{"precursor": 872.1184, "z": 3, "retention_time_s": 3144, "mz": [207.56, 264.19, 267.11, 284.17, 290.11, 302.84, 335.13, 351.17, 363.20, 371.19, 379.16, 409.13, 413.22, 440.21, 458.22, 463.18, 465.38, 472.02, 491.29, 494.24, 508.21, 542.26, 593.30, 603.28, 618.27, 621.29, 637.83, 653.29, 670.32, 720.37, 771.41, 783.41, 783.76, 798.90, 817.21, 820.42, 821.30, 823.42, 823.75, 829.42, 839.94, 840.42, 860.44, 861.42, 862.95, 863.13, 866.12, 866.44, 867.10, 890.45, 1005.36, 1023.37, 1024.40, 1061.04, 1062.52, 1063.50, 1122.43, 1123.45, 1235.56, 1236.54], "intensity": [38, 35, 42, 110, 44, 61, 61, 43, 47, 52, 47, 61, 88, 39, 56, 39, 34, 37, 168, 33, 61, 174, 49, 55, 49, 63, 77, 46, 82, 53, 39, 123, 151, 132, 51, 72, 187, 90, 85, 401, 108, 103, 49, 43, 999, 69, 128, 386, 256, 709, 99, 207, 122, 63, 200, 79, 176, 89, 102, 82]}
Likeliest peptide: HEARPLADLRDNSVSSFLDSTRK - 0.60
Ions assigned: 267.11: b2, 491.29: y4, 494.24: b4, 637.83: b11^2+, 783.41: y21^3+, 862.95: y15^2+, 866.12: precursor-18^3+, 866.44: precursor-17^3+, 890.45: b8, 1061.04: y19^2+, 1062.52: b19^2+

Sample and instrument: The biological material was derived from Mus musculus. Digestion of the proteins employed trypsin. These are HCD spectra acquired on Q Exactive HF-X.